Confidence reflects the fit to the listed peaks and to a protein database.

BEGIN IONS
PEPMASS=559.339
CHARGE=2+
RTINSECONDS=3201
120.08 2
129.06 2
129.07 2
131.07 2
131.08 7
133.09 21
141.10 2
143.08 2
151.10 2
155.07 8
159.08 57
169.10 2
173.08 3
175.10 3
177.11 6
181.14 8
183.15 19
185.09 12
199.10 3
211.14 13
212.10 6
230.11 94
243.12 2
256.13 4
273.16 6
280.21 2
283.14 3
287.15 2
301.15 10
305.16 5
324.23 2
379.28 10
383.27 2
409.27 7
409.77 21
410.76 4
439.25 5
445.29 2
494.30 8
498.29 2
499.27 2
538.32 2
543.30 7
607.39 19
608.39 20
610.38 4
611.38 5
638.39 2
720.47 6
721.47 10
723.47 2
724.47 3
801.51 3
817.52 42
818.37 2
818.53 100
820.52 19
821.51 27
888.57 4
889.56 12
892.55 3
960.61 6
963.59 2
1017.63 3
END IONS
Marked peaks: 129.07 [internal GA], 131.08 [a2], 141.10 [internal AP-CO], 143.08 [internal AA], 159.08 [b2], 169.10 [internal AP], 181.14 [y1], 183.15 [internal PI-CO], 211.14 [internal PI], 212.10 [b3-H2O], 230.11 [b3], 273.16 [a4], 280.21 [y2], 283.14 [b4-H2O], 301.15 [b4], 324.23 [internal PII], 379.28 [y3], 409.27 [y7(2+)], 439.25 [internal PIID], 494.30 [y4], 538.32 [internal PIIDV], 607.39 [y5], 720.47 [y6], 817.52 [y7], 888.57 [y8]
Best hit: TGAAPIIDVVR(+6), probability 99%
Mods: a heavy SILAC label on R11 | Formula: C43[13C]6H86N14O15 | Calculated monoisotopic mass: 1116.6598 Da | Bond coverage: 9 of 10 | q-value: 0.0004 | From protein: Large ribosomal subunit protein uL15 (RPL27A, P46776) | Taxon: Homo sapiens | Measured neutral mass: 1116.663 Da | Residues whose order the peaks leave open: T1-G2

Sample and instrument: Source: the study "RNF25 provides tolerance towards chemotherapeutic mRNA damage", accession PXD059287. The sample derives from Homo sapiens. The peptides come from proteins digested with trypsin. The peptide ions were fragmented by HCD; the mass spectrometer was Q Exactive Plus.